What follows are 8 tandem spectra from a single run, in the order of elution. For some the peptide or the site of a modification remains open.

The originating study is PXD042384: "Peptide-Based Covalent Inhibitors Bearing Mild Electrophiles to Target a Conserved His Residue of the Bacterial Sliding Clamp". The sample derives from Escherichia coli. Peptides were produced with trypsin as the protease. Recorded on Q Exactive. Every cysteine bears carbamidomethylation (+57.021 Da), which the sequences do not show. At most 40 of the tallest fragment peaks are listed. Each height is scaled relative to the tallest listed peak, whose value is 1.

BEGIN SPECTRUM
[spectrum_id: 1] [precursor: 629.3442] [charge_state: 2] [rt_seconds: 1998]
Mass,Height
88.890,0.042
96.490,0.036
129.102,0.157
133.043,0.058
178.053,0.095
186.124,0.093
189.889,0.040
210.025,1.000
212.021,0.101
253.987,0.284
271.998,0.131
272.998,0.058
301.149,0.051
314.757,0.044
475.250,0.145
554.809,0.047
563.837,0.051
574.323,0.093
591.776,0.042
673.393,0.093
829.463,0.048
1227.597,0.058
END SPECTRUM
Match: GKDQGVVVN(+0.98)NVK
Confidence: 70%
Also possible: GKDQGVVVNN(+0.98)VK (confidence 25%)
Peak assignments for the leading candidate: y1-18 129.102 | b2 186.124 | b3 301.149 | y4 475.250 | y5 574.323 | y6 673.393 | y8 829.463

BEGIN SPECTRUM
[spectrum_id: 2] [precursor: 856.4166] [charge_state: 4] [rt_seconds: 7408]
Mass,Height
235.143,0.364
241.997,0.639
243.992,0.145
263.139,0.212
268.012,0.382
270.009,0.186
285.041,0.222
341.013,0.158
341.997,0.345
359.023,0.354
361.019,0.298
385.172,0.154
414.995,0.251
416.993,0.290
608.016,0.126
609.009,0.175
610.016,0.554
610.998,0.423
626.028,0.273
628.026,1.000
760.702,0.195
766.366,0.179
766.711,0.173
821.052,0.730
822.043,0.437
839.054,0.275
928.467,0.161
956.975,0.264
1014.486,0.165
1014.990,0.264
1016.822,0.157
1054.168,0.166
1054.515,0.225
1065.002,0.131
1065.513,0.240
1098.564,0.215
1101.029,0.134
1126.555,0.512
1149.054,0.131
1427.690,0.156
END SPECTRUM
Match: YVLTGRYDSAPATDGSGTALGWTVAW(+31.99)KNNYR
Confidence: 25%
Also possible: YVLTGRYDSAPATDGSGTALGW(+31.99)TVAWKNNYR (confidence 10%)
Peak assignments for the leading candidate: a2 235.143 | b2 263.139 | internal-PATD 385.172 | y21^3 766.366 | y16^2 928.467 | y17^2 956.975 | y18^2 1014.486 | y18^2 13C 1014.990 | y29^3 1054.168 | y19^2 1065.002 | y8-17 1065.513 | a10 1098.564 | b10 1126.555 | y21^2 1149.054

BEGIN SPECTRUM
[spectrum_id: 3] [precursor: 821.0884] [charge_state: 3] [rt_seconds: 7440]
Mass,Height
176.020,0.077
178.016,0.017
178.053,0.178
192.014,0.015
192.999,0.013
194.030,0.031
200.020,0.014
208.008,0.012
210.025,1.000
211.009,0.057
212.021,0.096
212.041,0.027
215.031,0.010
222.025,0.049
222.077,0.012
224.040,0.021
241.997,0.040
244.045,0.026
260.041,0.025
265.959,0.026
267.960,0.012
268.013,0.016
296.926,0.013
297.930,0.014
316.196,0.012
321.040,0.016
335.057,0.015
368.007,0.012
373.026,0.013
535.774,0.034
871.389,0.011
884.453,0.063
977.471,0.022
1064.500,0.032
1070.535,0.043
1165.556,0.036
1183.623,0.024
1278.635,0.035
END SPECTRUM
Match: AEARINTQWLLTSGTTEANAWK
Confidence: 90%
Stretches of unproven order: A1-Q8, G14-K22
Peak assignments: b9^2 535.774 | b8 884.453 | y9 977.471 | y10 1064.500 | b9 1070.535 | y11 1165.556 | b10 1183.623 | y12 1278.635

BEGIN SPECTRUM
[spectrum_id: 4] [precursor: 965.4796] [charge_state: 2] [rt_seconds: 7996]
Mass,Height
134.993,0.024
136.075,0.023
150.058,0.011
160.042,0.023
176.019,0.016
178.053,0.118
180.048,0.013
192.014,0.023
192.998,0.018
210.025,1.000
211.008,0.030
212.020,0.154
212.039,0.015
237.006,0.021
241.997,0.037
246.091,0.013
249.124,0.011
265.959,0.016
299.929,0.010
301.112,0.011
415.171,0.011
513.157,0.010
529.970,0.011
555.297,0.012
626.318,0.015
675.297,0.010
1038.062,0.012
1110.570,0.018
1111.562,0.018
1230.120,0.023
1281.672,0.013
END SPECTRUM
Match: EFAEATGIDSLAVAIGTAHG
Confidence: 60%
Peak assignments: a2 249.124 | y6 555.297 | y7 626.318 | y12 1111.562 | y14 1281.672

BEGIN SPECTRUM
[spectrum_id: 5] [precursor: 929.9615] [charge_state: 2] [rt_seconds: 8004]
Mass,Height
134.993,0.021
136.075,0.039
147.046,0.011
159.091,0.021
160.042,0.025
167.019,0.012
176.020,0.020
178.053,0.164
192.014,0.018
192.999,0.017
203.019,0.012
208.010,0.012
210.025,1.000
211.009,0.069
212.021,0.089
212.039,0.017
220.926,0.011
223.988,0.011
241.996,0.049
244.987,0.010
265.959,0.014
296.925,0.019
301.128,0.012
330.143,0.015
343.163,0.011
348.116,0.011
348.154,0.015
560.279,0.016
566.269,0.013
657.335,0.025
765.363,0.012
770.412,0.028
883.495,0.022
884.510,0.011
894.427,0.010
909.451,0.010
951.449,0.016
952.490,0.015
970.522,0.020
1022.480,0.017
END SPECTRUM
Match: HYTIAALLSPYSYSTTA
Confidence: 65%
Peak assignments: imm. Y 136.075 | b2 301.128 | b6 657.335 | b7 770.412 | b8 883.495 | b9 970.522

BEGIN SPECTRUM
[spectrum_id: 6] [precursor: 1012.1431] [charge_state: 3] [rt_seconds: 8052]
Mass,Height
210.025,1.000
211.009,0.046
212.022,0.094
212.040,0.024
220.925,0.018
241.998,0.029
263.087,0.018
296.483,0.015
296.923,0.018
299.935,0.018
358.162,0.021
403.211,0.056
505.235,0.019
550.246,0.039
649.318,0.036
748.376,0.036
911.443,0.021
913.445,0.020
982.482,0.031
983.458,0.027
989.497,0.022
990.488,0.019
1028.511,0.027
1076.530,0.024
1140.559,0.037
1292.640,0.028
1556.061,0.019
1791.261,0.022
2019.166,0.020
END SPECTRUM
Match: MMLTDSVSSVQIEDAASQSAAYVVM(+15.99)PMR isolated at M+1
Confidence: 90%
Stretches of unproven order: L3-I12, E13-Q18, S19-A20, P26-R28
Peak assignments: b2 263.087 | b3-18 358.162 | y3 403.211 | y4 550.246 | y5 649.318 | y6 748.376 | y7 911.443 | y8 982.482 | y18-17^2 983.458 | y10 1140.559 | b12 1292.640

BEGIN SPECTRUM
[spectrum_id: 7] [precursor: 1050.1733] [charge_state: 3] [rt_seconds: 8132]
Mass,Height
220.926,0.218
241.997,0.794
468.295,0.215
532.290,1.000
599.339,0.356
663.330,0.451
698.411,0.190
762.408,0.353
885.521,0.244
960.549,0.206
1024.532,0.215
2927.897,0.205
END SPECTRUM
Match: MMLTDSVSSVQIEDAASQSAAYVVMPM(+15.99)RL isolated at M+2
Confidence: 55%
Peak assignments: y4-64 468.295 | y4 532.290 | y5 663.330 | y6 762.408 | y8 1024.532

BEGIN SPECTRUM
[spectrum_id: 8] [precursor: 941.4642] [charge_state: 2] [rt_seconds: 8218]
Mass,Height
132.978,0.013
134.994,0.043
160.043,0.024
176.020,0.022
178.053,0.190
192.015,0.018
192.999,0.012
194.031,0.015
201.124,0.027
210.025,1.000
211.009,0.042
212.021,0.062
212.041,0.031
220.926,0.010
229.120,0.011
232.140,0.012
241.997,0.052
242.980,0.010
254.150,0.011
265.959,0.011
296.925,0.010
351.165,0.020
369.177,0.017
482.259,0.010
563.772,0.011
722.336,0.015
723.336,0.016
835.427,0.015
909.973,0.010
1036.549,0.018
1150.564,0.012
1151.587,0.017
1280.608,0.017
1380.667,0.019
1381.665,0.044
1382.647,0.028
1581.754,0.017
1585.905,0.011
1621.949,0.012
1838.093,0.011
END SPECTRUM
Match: EVASLTEDSLIEMMVGR isolated at M+2
Confidence: 90%
Stretches of unproven order: E1-V2, A3-L5, T6-E7, D8-L10, E12-V15, G16-R17
Peak assignments: a2 201.124 | b2 229.120 | y2 232.140 | b4-18 369.177 | b5-18 482.259 | y6 722.336 | y6 13C 723.336 | y7 835.427 | y10 1150.564 | y12 1380.667 | y12 13C 1381.665